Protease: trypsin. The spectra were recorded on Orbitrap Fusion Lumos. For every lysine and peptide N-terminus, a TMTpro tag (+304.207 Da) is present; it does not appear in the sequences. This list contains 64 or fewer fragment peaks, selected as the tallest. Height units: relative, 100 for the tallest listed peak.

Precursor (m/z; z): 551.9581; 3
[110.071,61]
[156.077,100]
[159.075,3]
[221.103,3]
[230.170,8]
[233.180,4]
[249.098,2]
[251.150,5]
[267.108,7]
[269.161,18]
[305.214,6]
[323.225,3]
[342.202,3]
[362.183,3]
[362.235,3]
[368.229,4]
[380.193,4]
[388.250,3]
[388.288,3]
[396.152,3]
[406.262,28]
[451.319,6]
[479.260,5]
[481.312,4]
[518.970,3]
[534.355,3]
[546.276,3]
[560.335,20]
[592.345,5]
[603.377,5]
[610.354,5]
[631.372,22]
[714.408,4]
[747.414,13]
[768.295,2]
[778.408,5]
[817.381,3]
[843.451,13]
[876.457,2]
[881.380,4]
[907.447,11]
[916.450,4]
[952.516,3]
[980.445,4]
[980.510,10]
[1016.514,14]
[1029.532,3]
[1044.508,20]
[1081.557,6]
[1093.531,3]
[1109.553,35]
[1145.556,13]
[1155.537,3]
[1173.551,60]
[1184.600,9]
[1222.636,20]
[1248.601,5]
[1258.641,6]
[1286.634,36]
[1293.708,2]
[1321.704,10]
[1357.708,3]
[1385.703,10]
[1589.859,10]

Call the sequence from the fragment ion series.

The precursor ion at m/z 551.9581 carries charge 3+, so its neutral mass is 1652.852 Da.

The y ladder begins at 19.018 (water plus a proton) and is read from the C-terminus:
y1 156.077: +137.059 = H
y2 269.161: +113.084 = L/I
y3 368.229: +99.068 = V
y4 481.312: +113.083 = L/I
y5 610.354: +129.042 = E
y6 747.414: +137.060 = H
y7 876.457: +129.043 = E
y? 1248.601: +372.144 = a mass that would fit W + W
Remainder from the last y ion to MH+: 405.26 = T with the terminal +304.21

b series, N-terminal residue first, counted from a proton (1.007):
b1 406.262: +405.255 = T with the terminal +304.21
b3 560.335: +154.073 = a mass that would fit G + P
b4 631.372: +71.037 = A
b5 778.408: +147.036 = M(+15.99)
b6 907.447: +129.039 = E
b7 1044.508: +137.061 = H
b8 1173.551: +129.043 = E
b9 1286.634: +113.083 = L/I
b10 1385.703: +99.069 = V
Remaining mass between the last b ion and MH+ - H2O: 250.15 = a mass that would fit H + L/I

So far the sequence reads T[154.073 Da]AM[+15.9949]EHELVLH, with masses in place of the unread parts. Read L as L or I.

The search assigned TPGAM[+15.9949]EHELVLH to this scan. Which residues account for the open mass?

Gap 154.073 -> PG (154.074)
The whole peptide comes to 1652.852 Da, against 1652.852 measured.

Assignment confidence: 99%
Peak assignments: {"156.077": "y1", "269.161": "y2", "368.229": "y3", "481.312": "y4", "610.354": "y5", "747.414": "y6", "876.457": "y7", "1248.601": "y11", "406.262": "b1", "560.335": "b3", "631.372": "b4", "778.408": "b5", "907.447": "b6", "1044.508": "b7", "1173.551": "b8", "1286.634": "b9", "1385.703": "b10", "251.150": "y2-H2O", "592.345": "y5-H2O", "1184.600": "y11-CH4SO", "714.408": "b5-CH4SO", "843.451": "b6-CH4SO", "980.510": "b7-CH4SO", "1109.553": "b8-CH4SO", "1155.537": "b8-H2O", "1222.636": "b9-CH4SO", "1321.704": "b10-CH4SO", "603.377": "a4", "1016.514": "a7", "1145.556": "a8", "1258.641": "a9", "1357.708": "a10", "546.276": "prec-NH3³⁺", "249.098": "internal-EH-H2O", "267.108": "internal-EH", "342.202": "internal-ELV", "362.183": "internal-HEL-H2O", "380.193": "internal-HEL", "396.152": "internal-EHE", "479.260": "internal-HELV", "110.071": "H immonium", "305.214": "whole tag"}